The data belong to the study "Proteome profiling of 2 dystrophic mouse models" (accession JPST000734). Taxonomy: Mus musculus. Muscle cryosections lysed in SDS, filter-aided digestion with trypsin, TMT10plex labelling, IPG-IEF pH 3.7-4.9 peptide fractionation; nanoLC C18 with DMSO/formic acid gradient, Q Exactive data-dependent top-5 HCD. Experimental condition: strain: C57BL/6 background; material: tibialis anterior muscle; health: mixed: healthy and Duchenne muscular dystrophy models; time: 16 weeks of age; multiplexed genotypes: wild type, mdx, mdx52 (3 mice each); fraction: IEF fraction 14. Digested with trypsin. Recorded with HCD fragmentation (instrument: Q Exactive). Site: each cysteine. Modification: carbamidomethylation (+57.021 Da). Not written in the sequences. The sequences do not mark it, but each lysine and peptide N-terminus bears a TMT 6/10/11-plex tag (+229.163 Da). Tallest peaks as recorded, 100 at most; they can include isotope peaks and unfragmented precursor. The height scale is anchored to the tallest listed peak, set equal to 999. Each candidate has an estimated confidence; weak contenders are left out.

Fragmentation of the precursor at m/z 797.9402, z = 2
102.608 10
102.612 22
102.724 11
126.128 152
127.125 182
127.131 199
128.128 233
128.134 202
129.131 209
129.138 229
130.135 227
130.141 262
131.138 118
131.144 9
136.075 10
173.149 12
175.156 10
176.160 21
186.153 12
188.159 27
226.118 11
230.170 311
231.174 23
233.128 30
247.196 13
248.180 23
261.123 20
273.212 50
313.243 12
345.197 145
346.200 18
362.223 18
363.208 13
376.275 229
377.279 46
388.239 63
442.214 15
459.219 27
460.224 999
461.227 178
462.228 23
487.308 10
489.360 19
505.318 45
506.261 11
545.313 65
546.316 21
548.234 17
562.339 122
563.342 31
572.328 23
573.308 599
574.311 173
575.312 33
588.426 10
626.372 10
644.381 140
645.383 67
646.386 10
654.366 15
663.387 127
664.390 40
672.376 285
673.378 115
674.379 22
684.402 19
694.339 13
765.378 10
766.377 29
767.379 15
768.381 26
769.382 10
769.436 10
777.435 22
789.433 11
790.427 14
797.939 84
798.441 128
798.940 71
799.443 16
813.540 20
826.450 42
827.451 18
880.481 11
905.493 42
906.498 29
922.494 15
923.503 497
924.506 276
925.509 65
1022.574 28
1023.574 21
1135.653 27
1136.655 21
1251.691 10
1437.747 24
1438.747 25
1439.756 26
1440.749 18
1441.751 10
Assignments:
- b2, 460.224
- b3, 573.308
- y6, 923.503
- whole tag, 230.170
- b4, 672.376
- y6 iso1, 924.506
- reporter, 130.141
- reporter, 128.128
- y1, 376.275
- reporter, 129.138
- reporter, 130.135
- reporter, 129.131
- reporter, 128.134
- reporter, 127.131
- reporter, 127.125
- b2 iso1, 461.227
- b3 iso1, 574.311
- reporter, 126.128
- b1, 345.197
- a4, 644.381
- parent²⁺ iso1, 798.441
- y4, 663.387
- y3, 562.339
- reporter, 131.138
- b4 iso1, 673.378
- parent²⁺, 797.939
- parent²⁺ iso2, 798.940
- a4 iso1, 645.383
- a3, 545.313
- y6 iso2, 925.509
- y1 iso1, 377.279
- y2, 505.318
- y5, 826.450
- y6-H2O, 905.493
- y4 iso1, 664.390
- b3 iso2, 575.312
- y3 iso1, 563.342
- internal-PY-CO, 233.128
- y6-H2O iso1, 906.498
- y7, 1022.574
- y8, 1135.653
- whole tag iso1, 231.174
- b2 iso2, 462.228
- b4 iso2, 674.379
- a3 iso1, 546.316
- y8 iso1, 1136.655
- y7 iso1, 1023.574
- internal-PY, 261.123
- b1 iso1, 346.200
- y5 iso1, 827.451
- internal-PYTGE, 548.234
- parent²⁺ iso3, 799.443
- b4-H2O, 654.366
- b2-H2O, 442.214
- parent-NH3²⁺, 789.433
- imm Y, 136.075
- a4 iso2, 646.386
- y2-H2O, 487.308
- b5, 769.436
- reporter, 131.144
Rank 1: DDLVPYTGEK (confidence 99%)
Modifications: only the fixed ones | Share of listed intensity explained: 91% | Bond coverage: 9 of 9 | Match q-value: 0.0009 | Species: Mus musculus | Measured neutral mass: 1593.866 Da | Residues the ladder does not order: none